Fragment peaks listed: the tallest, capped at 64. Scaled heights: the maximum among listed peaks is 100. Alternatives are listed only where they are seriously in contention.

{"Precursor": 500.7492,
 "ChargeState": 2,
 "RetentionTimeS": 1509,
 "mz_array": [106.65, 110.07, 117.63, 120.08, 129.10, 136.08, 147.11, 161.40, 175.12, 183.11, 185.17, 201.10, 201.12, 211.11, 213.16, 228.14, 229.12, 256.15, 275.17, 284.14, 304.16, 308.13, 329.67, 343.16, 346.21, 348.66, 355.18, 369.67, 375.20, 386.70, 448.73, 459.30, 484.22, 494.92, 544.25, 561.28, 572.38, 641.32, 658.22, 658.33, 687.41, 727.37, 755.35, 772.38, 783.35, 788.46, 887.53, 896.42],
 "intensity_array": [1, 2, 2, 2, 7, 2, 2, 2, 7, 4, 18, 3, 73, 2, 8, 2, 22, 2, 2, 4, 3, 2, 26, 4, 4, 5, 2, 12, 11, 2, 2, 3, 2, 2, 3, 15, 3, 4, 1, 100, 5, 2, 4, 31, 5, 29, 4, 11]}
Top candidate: DLNPWAER (99%)
Modifications: none
Molecular formula: C44H65N13O14
Monoisotopic mass: 999.4774 Da
Intensity explained: 69%
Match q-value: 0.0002
Protein: Carbamoyl phosphate synthase large chain (carB, A0A4P6HKI8)
Position in protein: 880-887
Residues whose order the peaks leave open: D1-L2
Peaks accounted for: {"y1": 175.12, "a2": 201.12, "b2-H2O": 211.11, "LN internal": 228.14, "b2": 229.12, "PW-CO internal": 256.15, "PW internal": 284.14, "y2": 304.16, "y5++": 329.67, "b3": 343.16, "PWA internal": 355.18, "y3": 375.20, "y6++": 386.70, "y4-NH3": 544.25, "y4": 561.28, "y5-NH3": 641.32, "y5": 658.33, "y6-NH3": 755.35, "y6": 772.38}
Looks chimeric with: LVTDLIAGAK (2+, m/z 500.81): y1 147.11, b2 213.16, y3 275.17, y4 346.21, y5 459.30, y6 572.38, y7 687.41, y8 788.46, y9 887.53

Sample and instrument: Conditions of this sample: material: cells; genotype: wild type; treatment: electron donor: ethanol; dose: 20 mM; medium: sulfate basal medium with cobalt and vitamin B12; time: mid-exponential phase. Proteolysis was carried out with trypsin. Acquisition: HCD on Orbitrap Exploris 480.